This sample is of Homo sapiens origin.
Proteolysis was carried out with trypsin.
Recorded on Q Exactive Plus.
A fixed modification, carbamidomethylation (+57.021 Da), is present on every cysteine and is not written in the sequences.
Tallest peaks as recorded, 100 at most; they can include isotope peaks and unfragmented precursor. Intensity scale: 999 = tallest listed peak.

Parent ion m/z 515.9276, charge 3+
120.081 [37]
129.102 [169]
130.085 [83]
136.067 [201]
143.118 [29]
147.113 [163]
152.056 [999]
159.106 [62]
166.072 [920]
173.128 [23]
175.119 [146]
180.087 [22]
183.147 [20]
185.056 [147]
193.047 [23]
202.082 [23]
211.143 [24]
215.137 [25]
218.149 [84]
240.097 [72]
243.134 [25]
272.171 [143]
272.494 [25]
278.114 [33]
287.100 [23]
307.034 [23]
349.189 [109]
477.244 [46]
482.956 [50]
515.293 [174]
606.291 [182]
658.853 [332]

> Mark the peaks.
129.102 -> y1-18, 130.085 -> y1-17, 147.113 -> y1, 202.082 -> a2, 218.149 -> y2, 287.100 -> b3, 349.189 -> y3, 477.244 -> y4, 606.291 -> y5, 658.853 -> y12^2

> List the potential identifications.
DNGIRPSSLEQMAK
Match probability: 99%

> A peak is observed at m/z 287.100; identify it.
The m/z 287.100 peak is b3, meaning the first 3 residues (DNG), charge 1+.

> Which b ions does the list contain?
b3.